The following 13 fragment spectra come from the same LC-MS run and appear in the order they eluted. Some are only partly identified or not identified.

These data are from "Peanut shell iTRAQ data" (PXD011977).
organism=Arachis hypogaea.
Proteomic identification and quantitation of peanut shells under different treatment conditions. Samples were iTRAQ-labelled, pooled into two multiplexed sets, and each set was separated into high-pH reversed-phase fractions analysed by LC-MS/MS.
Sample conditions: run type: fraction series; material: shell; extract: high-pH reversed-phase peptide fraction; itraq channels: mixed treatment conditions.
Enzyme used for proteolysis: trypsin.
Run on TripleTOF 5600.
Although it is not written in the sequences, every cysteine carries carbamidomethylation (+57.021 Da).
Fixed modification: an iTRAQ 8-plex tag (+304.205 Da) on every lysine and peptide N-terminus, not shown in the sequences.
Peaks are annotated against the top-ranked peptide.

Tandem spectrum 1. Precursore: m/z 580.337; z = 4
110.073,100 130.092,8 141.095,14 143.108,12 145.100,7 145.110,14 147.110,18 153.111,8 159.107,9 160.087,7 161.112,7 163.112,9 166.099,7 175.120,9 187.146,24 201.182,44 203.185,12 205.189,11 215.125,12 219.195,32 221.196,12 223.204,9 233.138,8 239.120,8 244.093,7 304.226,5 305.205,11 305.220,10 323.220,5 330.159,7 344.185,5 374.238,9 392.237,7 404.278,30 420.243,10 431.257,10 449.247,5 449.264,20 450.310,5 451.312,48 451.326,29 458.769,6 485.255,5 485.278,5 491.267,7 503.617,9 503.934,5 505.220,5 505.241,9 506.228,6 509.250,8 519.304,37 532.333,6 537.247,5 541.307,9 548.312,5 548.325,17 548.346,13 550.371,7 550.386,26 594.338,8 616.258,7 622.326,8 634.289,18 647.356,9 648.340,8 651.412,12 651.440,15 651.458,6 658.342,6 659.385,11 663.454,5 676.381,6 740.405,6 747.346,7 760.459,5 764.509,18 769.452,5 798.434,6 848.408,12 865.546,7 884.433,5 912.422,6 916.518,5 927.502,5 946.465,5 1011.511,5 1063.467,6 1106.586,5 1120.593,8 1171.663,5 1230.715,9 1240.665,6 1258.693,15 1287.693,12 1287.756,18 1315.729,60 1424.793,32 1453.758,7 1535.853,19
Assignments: imm H at 110.073; b1 at 404.278; y1 at 451.312; b5(2+) at 458.769; b2 at 519.304; y2 at 550.386; b3 at 647.356; y3 at 651.440; b4 at 760.459; y4 at 764.509; y5 at 865.546; b8 at 1171.663; y9-NH3 at 1230.715; b9-H2O at 1240.665; b9 at 1258.693; y10-NH3 at 1287.693; b10 at 1315.729; b12-H2O at 1535.853
Best candidate: VDQLRPGTSGHTLTVK via the M+1 peak
Estimated confidence: almost certain, 99%
Calculated monoisotopic mass: 2316.3375 Da; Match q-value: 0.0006

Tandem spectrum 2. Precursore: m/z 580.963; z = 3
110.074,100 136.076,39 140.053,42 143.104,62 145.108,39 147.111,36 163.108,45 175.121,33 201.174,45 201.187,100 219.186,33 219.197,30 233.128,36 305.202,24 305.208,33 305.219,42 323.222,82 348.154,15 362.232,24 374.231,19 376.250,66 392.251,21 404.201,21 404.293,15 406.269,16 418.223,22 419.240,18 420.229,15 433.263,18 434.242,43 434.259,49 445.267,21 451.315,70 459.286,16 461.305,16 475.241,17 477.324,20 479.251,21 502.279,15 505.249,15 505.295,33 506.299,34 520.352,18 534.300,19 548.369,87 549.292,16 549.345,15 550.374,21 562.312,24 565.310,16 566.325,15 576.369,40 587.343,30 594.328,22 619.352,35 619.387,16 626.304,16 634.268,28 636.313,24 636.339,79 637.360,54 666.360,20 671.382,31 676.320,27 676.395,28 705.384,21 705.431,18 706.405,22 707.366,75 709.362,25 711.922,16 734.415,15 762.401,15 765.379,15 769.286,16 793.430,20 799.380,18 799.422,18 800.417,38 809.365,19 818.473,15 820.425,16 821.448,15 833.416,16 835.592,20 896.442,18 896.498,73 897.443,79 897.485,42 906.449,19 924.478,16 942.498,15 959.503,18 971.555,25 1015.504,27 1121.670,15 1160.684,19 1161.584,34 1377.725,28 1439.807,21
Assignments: imm H at 110.074; imm Y at 136.076; y1 at 175.121; a1 at 406.269; b1 at 434.259; b2 at 505.295; b2 M+1 at 506.299; b8(2+) at 626.304; b3 at 636.339; b4 at 707.366; y6 at 799.422; y8-H2O at 1015.504
Best candidate: EAMAHPYFSQVR via the M+1 peak
Estimated confidence: about even, 45%

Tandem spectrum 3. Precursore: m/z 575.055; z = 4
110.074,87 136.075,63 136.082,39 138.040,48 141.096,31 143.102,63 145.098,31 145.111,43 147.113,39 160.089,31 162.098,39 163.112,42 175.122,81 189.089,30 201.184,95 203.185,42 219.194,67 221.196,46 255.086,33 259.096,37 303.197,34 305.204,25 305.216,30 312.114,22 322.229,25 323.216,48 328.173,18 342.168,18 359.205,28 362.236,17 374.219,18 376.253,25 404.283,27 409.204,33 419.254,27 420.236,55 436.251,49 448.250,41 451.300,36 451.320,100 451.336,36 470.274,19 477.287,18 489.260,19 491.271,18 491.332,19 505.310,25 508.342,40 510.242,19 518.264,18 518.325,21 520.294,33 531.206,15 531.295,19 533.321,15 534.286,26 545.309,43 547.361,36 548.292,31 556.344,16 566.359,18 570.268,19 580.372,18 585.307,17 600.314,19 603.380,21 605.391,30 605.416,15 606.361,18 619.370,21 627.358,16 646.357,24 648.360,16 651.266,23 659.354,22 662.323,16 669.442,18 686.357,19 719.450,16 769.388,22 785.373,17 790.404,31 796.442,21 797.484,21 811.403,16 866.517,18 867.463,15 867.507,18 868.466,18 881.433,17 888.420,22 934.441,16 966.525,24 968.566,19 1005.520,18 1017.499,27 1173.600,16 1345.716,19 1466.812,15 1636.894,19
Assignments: none
Best candidate: unassigned

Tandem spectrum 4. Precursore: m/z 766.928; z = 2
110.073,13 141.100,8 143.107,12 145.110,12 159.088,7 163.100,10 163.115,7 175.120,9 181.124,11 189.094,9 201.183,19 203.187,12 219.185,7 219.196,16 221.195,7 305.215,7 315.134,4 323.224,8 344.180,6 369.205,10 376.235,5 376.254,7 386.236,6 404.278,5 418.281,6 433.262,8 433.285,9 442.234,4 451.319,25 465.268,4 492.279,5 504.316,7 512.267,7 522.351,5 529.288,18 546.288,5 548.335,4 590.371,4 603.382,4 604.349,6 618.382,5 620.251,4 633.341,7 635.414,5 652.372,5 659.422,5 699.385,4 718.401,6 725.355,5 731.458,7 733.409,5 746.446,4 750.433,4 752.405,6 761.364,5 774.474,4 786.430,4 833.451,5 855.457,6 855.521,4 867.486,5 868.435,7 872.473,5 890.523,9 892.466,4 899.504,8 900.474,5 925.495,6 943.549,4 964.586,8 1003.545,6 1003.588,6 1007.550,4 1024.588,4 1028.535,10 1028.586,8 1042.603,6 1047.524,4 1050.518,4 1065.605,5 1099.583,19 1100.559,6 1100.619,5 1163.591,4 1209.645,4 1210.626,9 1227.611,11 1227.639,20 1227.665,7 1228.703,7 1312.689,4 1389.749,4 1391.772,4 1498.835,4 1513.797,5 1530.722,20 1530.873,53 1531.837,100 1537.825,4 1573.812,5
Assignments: imm W at 159.088; y1 at 175.120; b1 at 433.262; b2 at 504.316; y4-NH3 at 512.267; y4 at 529.288; b3 at 633.341; y6 at 699.385; b4 at 746.446; y7 at 786.430; b5 at 833.451; b6-H2O at 872.473; y8 at 899.504; b7 at 1003.588; y9 at 1028.535; y10 at 1099.583; b8 at 1100.619; prec at 1531.837
Best candidate: QAELSGIPAWR via the M+1 peak
Estimated confidence: highly likely, 85%
Calculated monoisotopic mass: 1530.8461 Da; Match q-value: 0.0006

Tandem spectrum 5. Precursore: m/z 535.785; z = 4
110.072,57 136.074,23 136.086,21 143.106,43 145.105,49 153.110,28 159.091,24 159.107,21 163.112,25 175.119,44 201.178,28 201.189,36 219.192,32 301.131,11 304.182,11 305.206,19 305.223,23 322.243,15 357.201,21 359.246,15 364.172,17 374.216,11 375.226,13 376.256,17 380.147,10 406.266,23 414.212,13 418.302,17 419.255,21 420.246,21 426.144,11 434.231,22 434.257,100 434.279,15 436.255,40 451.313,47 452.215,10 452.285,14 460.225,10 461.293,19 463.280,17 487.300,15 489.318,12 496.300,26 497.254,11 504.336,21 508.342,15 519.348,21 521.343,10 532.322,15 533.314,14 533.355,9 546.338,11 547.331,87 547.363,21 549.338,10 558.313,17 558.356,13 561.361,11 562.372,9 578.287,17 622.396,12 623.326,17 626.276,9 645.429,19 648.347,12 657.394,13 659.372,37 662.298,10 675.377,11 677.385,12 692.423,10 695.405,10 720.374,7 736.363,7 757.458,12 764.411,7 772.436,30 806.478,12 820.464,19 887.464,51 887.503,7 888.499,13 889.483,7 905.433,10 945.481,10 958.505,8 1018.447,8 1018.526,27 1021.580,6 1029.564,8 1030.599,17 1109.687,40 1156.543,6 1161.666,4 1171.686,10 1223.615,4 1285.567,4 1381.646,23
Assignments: imm H at 110.072; imm Y at 136.074; y1 at 175.119; y3 at 359.246; a1 at 406.266; internal IYH at 414.212; b1 at 434.257; y4 at 496.300; a2 at 519.348; b2 at 547.331; y9(2+) at 578.287; y5 at 659.372; y6 at 772.436; y7 at 887.464; y8 at 1018.526; y11 at 1381.646
Best candidate: ELPIPEHMDIYHLAR via the M+2 peak
Estimated confidence: almost certain, 99%
Calculated monoisotopic mass: 2137.1297 Da; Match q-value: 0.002

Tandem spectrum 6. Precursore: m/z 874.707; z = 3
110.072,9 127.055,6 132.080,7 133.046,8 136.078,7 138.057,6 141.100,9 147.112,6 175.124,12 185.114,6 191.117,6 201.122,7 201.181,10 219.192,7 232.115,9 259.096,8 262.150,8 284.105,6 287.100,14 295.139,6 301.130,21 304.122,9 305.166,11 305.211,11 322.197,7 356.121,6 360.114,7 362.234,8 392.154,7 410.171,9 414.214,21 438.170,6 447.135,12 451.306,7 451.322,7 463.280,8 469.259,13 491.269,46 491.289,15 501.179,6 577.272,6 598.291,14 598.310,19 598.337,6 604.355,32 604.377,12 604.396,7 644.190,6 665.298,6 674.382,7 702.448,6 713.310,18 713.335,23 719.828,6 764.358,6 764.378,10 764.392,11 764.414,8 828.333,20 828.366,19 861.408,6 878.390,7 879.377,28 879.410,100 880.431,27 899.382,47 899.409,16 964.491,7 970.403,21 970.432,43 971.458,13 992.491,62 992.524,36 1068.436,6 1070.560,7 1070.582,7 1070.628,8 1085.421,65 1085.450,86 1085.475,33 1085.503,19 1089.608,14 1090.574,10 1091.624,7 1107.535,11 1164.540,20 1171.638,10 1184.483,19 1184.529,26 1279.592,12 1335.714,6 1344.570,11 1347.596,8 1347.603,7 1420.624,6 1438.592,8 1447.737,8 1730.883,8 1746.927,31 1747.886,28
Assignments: internal N[+0.9840]GN at 287.100; y2-NH3 at 305.166; intact tag at 305.211; b1 at 362.234; a2 at 463.280; y3 at 469.259; b2 at 491.269; y4 at 598.291; b3 at 604.355; y5 at 713.335; b4 at 764.392; y6 at 828.366; b5-H2O at 861.408; b5 at 879.410; y7 at 899.382; y8 at 970.432; b6 at 992.491; y9-NH3 at 1068.436; y9 at 1085.450; b7 at 1107.535; b8 at 1164.540; y10 at 1184.529; y11 at 1344.570; b10-H2O at 1420.624
Best candidate: GEICDIN[+0.9840]GNCVDAADDEFFR
Estimated confidence: highly likely, 90%
Calculated monoisotopic mass: 2621.1317 Da

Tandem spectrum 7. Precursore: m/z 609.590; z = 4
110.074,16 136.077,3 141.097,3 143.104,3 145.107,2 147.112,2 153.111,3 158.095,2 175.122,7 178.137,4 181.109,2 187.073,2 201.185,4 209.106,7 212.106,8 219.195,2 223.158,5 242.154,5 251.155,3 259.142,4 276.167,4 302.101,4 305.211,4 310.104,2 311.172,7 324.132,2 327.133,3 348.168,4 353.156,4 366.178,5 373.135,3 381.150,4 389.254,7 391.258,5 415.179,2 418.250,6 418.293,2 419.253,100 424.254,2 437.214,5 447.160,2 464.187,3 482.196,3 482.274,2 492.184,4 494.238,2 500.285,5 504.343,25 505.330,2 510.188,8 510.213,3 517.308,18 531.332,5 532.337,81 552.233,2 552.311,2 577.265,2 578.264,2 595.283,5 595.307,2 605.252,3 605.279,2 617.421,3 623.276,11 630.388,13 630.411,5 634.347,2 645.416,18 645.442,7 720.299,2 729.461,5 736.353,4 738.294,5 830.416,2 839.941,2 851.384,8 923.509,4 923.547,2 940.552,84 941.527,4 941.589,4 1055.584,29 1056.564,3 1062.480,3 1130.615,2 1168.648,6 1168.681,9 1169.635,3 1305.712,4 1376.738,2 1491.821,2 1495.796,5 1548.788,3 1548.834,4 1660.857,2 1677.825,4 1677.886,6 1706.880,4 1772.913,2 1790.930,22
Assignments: imm H at 110.074; y1-NH3 at 158.095; y1 at 175.122; y2-NH3 at 259.142; y2 at 276.167; intact tag at 305.211; internal PNV at 311.172; internal HID at 366.178; internal Q[+0.9840]GDA at 373.135; internal GDAH at 381.150; y3 at 389.254; a1 at 391.258; internal LQ[+0.9840]GD at 415.179; b1 at 419.253; internal PNVL at 424.254; internal DAHI at 437.214; y4-NH3 at 500.285; a2 at 504.343; y4 at 517.308; b2 at 532.337; internal PNVLQ at 552.311; a3 at 617.421; y5 at 630.388; b9(2+) at 634.347; b3 at 645.416; y6 at 729.461; y15-H2O(2+) at 830.416; y8-NH3 at 923.547; y8 at 940.552; y9 at 1055.584; b8 at 1130.615; y10 at 1168.681; y11 at 1305.712; y12 at 1376.738; y13 at 1491.821; b11 at 1495.796; y14 at 1548.834; y15-NH3 at 1660.857; y15 at 1677.825; b13 at 1706.880; y16-H2O at 1772.913; y16 at 1790.930
Best candidate: NLILQ[+0.9840]GDAHIDPNVLQLTR
Estimated confidence: highly likely, 95%
Calculated monoisotopic mass: 2434.3487 Da; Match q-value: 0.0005

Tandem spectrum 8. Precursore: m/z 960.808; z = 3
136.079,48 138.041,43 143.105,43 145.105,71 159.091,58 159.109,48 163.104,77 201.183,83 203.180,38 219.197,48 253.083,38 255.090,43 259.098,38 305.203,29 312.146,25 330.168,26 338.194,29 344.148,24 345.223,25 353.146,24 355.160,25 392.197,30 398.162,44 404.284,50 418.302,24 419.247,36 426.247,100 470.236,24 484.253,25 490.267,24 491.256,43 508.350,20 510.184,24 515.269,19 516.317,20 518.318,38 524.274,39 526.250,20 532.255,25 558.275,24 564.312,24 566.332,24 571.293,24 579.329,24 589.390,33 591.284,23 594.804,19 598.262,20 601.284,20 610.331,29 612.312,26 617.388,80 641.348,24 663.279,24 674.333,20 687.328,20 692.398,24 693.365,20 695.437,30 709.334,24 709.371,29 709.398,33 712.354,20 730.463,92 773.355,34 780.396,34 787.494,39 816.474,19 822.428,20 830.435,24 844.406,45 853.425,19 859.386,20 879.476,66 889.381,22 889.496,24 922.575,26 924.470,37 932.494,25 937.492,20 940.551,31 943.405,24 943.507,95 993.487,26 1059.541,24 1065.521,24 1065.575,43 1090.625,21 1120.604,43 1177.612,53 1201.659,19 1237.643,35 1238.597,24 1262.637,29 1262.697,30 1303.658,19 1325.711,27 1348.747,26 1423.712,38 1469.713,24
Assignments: imm W at 159.091; b1 at 404.284; b3 at 518.318; a4 at 589.390; b4 at 617.388; b5 at 730.463; y7 at 773.355; y8-CH4SO at 780.396; b6 at 787.494; y8 at 844.406; b8 at 1065.575; b10-H2O at 1262.637; y14-H2O at 1469.713
Best candidate: VGGVIGYDNTLWN[+0.9840]GSVVAPADAPM[+15.9949]R
Estimated confidence: about even, 50%
Alternative assignments: VGGVIGYDN[+0.9840]TLWNGSVVAPADAPM[+15.9949]R (less likely, 5%)

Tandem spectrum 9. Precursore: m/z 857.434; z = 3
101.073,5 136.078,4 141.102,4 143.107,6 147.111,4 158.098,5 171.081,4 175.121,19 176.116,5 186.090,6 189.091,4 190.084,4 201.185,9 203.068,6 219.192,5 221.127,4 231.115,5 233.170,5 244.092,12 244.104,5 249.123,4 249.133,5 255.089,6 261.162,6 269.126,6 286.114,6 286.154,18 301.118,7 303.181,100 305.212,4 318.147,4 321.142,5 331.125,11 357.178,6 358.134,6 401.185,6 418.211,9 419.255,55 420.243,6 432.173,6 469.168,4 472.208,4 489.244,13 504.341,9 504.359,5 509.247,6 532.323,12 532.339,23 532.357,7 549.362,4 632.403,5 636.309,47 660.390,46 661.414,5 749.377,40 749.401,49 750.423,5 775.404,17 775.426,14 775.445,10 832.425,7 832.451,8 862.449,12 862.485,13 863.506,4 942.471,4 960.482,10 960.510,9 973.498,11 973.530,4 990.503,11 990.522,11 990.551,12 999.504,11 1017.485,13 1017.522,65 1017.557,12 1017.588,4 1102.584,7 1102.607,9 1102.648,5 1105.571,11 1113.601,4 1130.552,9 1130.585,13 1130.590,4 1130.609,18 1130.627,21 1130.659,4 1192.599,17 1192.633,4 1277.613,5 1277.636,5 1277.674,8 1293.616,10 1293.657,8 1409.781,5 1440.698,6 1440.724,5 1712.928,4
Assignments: y1 at 175.121; internal GQ at 186.090; internal SD at 203.068; internal FT-H2O at 231.115; internal QN[+0.9840] at 244.092; internal FT at 249.123; internal LF at 261.162; y2-NH3 at 286.154; internal QN[+0.9840]G at 301.118; y2 at 303.181; intact tag at 305.212; internal SDQ at 331.125; internal LQN[+0.9840] at 357.178; internal N[+0.9840]GQG at 358.134; y3-NH3 at 401.185; y3 at 418.211; b1 at 419.255; internal TSDQ at 432.173; y4-NH3 at 472.208; y4 at 489.244; a2 at 504.341; b2 at 532.339; a3 at 632.403; y5 at 636.309; b3 at 660.390; y6 at 749.401; b4 at 775.426; b5 at 832.451; y7 at 862.485; b6 at 960.510; y8-NH3 at 973.498; y8 at 990.551; b7-H2O at 999.504; b7 at 1017.522; y9 at 1105.571; b8-NH3 at 1113.601; b8 at 1130.609; y10 at 1192.599; b9 at 1277.674; y11 at 1293.657; y12 at 1440.724
Best candidate: NLQN[+0.9840]GQGLFTSDQILFADQR
Estimated confidence: almost certain, 99%
Calculated monoisotopic mass: 2569.3079 Da; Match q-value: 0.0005

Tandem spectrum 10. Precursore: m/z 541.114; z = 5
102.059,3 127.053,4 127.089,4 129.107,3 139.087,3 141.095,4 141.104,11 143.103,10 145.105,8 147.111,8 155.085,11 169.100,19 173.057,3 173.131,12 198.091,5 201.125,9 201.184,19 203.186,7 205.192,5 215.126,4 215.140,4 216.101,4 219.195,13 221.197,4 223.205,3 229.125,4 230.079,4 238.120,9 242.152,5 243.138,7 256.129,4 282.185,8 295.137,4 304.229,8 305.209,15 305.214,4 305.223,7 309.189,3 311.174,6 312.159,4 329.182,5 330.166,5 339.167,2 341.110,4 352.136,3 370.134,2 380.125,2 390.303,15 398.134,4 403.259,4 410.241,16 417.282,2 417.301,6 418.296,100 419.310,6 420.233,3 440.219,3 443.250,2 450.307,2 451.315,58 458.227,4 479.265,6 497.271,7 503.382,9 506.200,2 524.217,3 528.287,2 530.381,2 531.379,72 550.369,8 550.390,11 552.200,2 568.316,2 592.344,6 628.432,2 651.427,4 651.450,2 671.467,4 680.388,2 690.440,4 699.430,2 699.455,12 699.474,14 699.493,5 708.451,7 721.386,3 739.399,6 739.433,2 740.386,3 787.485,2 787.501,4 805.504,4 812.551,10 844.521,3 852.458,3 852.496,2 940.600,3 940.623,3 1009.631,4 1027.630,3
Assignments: internal GN[+0.9840] at 173.057; internal SI at 201.125; internal PGT-H2O at 238.120; internal PGT at 256.129; intact tag at 305.214; internal IQS at 329.182; internal SIE at 330.166; a1 at 390.303; y5(2+) at 403.259; internal PAIQ at 410.241; b1 at 418.296; internal SIEI at 443.250; y1 at 451.315; internal QSIE at 458.227; internal PAIQS at 497.271; a2 at 503.382; b2 at 531.379; y2 at 550.390; b3 at 628.432; y3 at 651.427; y4-H2O at 690.440; b4 at 699.474; y4 at 708.451; y5-H2O at 787.501; y5 at 805.504; b5 at 812.551; y6-H2O at 844.521; b6 at 940.623; b7-H2O at 1009.631; b7 at 1027.630
Best candidate: LIPAIQSIEIVEGN[+0.9840]GGPGTVK
Estimated confidence: about even, 45%
Alternative assignments: LIPAIQSIEIVEGNGGPGTVK via the M+1 peak (about even, 40%)

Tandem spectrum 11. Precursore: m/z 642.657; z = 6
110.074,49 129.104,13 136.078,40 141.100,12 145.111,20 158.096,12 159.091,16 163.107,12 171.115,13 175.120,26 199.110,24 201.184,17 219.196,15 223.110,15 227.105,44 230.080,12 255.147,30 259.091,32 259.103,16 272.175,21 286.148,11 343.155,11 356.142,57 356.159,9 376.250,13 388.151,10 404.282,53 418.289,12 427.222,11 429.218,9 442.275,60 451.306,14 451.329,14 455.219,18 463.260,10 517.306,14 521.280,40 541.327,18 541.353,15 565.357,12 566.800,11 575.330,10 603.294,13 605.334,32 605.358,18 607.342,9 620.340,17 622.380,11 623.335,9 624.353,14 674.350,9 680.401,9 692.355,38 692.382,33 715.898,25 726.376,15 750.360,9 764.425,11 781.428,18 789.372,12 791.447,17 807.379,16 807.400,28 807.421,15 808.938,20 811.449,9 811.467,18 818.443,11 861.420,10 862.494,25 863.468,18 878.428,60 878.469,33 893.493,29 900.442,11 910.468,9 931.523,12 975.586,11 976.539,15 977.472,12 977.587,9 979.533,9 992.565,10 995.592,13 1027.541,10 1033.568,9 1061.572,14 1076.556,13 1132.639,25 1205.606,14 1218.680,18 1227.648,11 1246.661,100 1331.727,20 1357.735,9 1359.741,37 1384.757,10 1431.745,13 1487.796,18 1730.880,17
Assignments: imm Y at 136.078; y1 at 175.120; y2-NH3 at 255.147; y2 at 272.175; internal PEE at 356.142; y4 at 442.275; b2 at 521.280; y5 at 605.334; y6-H2O at 674.350; y6 at 692.382; b11(2+) at 715.898; b4 at 764.425; y7-H2O at 789.372; y7 at 807.400; b13(2+) at 808.938; y8-NH3 at 861.420; y8 at 878.428; b15-H2O(2+) at 900.442; b7 at 1061.572; y10 at 1076.556; b8 at 1132.639; y11 at 1205.606; b9 at 1246.661; b10 at 1359.741; b12 at 1487.796; b14 at 1730.880
Best candidate: TDSRPSIANLAGENSFIDNLPEEVVAN[+0.9840]SYGLPR
Estimated confidence: almost certain, 98%
Calculated monoisotopic mass: 3849.9328 Da; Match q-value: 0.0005

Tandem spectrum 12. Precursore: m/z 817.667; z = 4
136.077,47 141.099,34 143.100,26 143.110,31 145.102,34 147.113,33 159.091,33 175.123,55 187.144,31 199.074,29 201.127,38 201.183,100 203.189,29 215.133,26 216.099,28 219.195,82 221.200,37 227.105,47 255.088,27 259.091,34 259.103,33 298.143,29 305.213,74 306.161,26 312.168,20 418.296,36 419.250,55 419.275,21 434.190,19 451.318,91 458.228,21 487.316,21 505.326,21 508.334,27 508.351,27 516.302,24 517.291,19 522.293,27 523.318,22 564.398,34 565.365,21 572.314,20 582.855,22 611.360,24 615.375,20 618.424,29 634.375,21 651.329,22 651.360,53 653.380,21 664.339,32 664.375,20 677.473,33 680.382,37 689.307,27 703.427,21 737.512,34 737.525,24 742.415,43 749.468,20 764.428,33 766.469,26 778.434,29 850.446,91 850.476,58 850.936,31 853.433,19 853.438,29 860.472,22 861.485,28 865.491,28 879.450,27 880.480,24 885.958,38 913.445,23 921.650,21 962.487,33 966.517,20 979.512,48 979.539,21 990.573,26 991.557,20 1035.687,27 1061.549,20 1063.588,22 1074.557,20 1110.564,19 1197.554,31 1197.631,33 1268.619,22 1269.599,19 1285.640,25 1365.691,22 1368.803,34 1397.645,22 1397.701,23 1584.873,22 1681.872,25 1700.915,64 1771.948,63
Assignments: intact tag at 305.213; b5(2+) at 582.855; b1 at 737.512; b8(2+) at 742.415; y6 at 764.428; b10(2+) at 850.446; y7 at 865.491; b3 at 921.650; y8-NH3 at 962.487; y8 at 979.512; b4 at 1035.687; y9 at 1110.564; y11 at 1268.619; b7 at 1368.803; b9 at 1584.873; b10-H2O at 1681.872
Best candidate: KLANEGFDTDAVEASMNTIEFSLR via the M+1 peak
Estimated confidence: almost certain, 99%
Calculated monoisotopic mass: 3265.6750 Da; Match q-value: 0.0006

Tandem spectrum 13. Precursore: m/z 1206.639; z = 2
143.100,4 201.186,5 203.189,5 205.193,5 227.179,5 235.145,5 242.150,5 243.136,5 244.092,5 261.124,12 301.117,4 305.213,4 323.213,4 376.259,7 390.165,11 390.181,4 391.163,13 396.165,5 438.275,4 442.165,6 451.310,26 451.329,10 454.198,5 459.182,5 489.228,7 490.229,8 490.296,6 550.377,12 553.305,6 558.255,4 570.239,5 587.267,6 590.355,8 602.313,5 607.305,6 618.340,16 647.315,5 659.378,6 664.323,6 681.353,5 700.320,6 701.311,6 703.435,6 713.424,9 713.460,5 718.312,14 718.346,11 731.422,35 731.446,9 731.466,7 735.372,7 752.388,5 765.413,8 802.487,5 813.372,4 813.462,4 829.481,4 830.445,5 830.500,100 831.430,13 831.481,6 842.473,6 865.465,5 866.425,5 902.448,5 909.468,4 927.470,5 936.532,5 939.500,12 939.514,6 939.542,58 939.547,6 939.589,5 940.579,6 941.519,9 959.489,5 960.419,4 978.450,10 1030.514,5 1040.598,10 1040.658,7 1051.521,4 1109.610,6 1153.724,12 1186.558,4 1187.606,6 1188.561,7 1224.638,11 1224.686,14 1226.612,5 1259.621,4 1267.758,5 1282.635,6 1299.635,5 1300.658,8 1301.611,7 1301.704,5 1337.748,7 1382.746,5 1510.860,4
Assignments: y2-H2O at 242.150; y2-NH3 at 243.136; internal DAG at 244.092; internal NDA at 301.117; intact tag at 305.213; internal QLVP at 438.275; b2 at 490.296; a3 at 590.355; b3 at 618.340; y7-H2O at 700.320; y7-NH3 at 701.311; b4-H2O at 713.424; y7 at 718.346; b4 at 731.446; b5-NH3 at 813.462; b5 at 830.500; y8 at 831.430; y9 at 902.448; y10 at 959.489; y11 at 1030.514; b7 at 1040.658; b8 at 1153.724; b9 at 1267.758; b12 at 1510.860
Best candidate: ANQLVPLLNDAGAIANN[+0.9840]SAQL
Estimated confidence: about even, 60%
Alternative assignments: ANQLVPLLNDAGAIAN[+0.9840]NSAQL (less likely, 30%)